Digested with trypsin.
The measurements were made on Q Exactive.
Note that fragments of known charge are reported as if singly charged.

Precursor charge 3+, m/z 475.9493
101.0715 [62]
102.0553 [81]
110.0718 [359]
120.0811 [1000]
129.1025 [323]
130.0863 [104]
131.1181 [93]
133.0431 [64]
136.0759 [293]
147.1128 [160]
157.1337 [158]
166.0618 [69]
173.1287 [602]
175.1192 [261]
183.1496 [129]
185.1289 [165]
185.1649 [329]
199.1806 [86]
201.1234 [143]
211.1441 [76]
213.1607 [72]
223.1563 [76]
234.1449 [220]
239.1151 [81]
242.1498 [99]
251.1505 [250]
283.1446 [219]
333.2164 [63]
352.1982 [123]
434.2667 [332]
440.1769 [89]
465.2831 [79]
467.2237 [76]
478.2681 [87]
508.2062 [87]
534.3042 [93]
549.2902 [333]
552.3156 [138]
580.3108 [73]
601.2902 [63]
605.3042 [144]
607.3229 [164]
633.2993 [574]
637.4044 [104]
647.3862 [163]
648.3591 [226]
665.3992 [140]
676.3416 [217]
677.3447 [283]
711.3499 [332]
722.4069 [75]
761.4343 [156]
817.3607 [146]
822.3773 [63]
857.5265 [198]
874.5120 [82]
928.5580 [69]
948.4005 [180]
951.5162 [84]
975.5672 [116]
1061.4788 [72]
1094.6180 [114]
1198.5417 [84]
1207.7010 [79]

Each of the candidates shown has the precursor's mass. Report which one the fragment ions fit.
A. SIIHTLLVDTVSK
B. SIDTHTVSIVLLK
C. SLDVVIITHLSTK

A fits best. Matched b and y ions by option: 12 for A, 2 for B and 2 for C.

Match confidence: confident
Annotation: 173.1287 a2, 110.0718 immonium H, 549.2902 y5, 434.2667 y4, 129.1025 y1-H2O, 648.3591 y6, 234.1449 y2, 647.3862 b6-H2O, 147.1128 y1, 761.4343 y7, 201.1234 b2, 665.3992 b6, 552.3156 b5, 352.1982 internal IHT, 975.5672 y9, 1094.6180 y10-H2O, 130.0863 y1-NH3, 637.4044 a6, 534.3042 b5-H2O, 874.5120 y8, 1207.7010 y11-H2O, 465.2831 internal IIHT, 333.2164 y3